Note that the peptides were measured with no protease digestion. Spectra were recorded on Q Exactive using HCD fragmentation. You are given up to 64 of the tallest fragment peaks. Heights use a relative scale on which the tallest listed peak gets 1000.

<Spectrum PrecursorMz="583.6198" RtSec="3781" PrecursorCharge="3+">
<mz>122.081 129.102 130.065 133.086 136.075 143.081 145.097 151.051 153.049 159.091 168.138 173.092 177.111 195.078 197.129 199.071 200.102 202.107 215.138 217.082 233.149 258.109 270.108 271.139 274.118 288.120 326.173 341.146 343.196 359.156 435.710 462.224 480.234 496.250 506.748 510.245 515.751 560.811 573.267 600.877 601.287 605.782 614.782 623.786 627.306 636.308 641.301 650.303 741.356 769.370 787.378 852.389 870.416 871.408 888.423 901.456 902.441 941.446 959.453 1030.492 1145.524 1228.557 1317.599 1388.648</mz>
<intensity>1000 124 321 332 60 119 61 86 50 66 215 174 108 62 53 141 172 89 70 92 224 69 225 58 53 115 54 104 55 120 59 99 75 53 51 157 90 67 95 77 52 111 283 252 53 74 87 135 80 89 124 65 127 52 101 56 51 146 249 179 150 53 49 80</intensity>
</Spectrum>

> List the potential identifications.
- EDLRSWTAADTAAQIT	99%

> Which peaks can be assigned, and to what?
y2 233.149, b5 601.287, b6 787.378, b7 888.423, b8 959.453, b8++ 480.234, b9 1030.492, b9++ 515.751, b10 1145.524, b10++ 573.267, b11++ 623.786, b12 1317.599, b13 1388.648, y2-H2O 215.138, y3-H2O 343.196, b4-H2O 496.250, b6-H2O 769.370, b7-H2O 870.416, b7-NH3 871.408, b7-H2O++ 435.710, b8-H2O 941.446, b9-H2O++ 506.748, b11-H2O 1228.557, b11-H2O++ 614.782, b12-H2O++ 650.303, a2 217.082, internal-AAD 258.109, internal-ADT-H2O 270.108, internal-AAQ 271.139, internal-ADT 288.120, internal-TAAD 359.156, imm. W 159.091